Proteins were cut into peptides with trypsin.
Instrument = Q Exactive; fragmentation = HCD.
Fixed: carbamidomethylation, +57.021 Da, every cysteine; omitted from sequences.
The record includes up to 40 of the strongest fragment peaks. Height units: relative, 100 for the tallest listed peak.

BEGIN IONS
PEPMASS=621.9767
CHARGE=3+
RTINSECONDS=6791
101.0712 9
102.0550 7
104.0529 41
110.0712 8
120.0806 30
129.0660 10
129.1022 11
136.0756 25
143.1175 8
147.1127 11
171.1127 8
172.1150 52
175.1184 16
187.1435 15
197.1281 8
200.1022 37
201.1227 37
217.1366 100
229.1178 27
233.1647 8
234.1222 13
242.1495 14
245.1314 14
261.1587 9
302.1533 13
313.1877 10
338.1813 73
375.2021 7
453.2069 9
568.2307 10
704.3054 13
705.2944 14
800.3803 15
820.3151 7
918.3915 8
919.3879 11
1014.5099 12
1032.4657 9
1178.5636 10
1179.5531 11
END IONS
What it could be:
1. MLGAAQIFIVDHN(deam)DYR: 98%
Modified residues: deamidation on N13 | Calculated monoisotopic mass: 1862.8985 Da | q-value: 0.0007 | Neutral mass: 1862.908 Da
Peak labels:
| m/z | ion |
|---|---|
| 175.1184 | y1 |
| 338.1813 | y2 |
| 453.2069 | y3 |
| 568.2307 | y4 |
| 705.2944 | y5 |
| 820.3151 | y6 |
| 919.3879 | y7 |
| 1032.4657 | y8 |
| 1179.5531 | y9 |
| 245.1314 | b2 |
| 302.1533 | b3 |
| 217.1366 | a2 |
| 129.0660 | int(GA) |
| 143.1175 | int(LG-28) |
| 171.1127 | int(LG) |
| 200.1022 | int(AQ) |
| 233.1647 | int(IF-28) |
| 242.1495 | int(QI) |
| 261.1587 | int(IF) |
| 313.1877 | int(AQI) |
| 101.0712 | immonium Q |
| 104.0529 | immonium M |
| 110.0712 | immonium H |
| 120.0806 | immonium F |
| 136.0756 | immonium Y |